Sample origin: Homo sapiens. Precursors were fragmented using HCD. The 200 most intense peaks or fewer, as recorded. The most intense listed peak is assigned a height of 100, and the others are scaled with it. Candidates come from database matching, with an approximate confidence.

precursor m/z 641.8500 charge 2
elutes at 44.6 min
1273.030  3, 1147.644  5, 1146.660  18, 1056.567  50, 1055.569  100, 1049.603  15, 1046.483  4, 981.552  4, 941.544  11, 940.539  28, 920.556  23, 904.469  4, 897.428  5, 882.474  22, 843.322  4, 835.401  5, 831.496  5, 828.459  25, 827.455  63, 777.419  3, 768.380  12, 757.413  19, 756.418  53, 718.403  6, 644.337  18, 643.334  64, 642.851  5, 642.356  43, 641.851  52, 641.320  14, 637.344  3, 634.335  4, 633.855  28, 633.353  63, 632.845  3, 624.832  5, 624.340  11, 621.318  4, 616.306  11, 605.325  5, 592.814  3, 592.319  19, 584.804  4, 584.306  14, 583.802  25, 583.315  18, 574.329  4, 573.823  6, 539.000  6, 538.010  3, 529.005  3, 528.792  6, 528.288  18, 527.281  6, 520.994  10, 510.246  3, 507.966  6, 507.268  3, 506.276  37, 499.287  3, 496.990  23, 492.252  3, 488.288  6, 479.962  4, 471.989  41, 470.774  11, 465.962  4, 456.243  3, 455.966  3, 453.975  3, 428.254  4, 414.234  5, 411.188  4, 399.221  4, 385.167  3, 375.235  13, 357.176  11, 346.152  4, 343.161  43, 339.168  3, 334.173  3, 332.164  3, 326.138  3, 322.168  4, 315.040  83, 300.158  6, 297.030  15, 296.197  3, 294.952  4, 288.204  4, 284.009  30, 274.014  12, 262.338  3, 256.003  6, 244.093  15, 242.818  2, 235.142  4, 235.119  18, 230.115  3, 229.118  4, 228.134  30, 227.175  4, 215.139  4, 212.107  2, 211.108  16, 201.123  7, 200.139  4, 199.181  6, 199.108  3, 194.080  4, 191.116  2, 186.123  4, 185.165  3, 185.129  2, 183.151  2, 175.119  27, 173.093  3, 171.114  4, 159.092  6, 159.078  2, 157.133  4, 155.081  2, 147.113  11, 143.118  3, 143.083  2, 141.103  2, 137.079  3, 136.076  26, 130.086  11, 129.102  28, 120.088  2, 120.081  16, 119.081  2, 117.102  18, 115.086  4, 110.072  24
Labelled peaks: imm H 110.072, internal LA-CO 157.133, y(1) 175.119, internal LA 185.129, a(2) 200.139, internal SL 201.123, b(2)-NH3 211.108, b(2) 228.134, internal DL 229.118, internal QD 244.093, y(2) 288.204, internal DLA 300.158, y(5)++ 322.168, b(3)-NH3 326.138, internal MSL 332.164, b(3) 343.161, internal QDL 357.176, y(3) 375.235, y(7)++ 414.234, a(4) 428.254, b(4) 456.243, y(8)++ 470.774, a(5) 499.287, y(4) 506.276, b(5) 527.281, y(9)++ 528.288, y(9)++ isotope 528.792, y(10)-H2O++ 583.315, y(10)-NH3++ 583.802, y(10)-NH3++ isotope 584.306, y(10)-NH3++ 2nd isotope 584.804, y(10)++ 592.319, precursor-H2O++ 632.845, precursor++ 641.851, precursor++ isotope 642.356, y(6) 756.418, b(7) 777.419, y(7) 827.455, y(7) isotope 828.459, y(8) 940.539, y(8) isotope 941.544, y(9) 1055.569, y(9) isotope 1056.567
Assignment: VQDLALHMSLR [99%]
PTMs: none | Molecular formula: C55H95N17O16S | Mass error: -0.7 ppm | Matched intensity: 48% | Cleavages seen: 10 of 10 | Organism: Homo sapiens | Order not shown by the fragments: none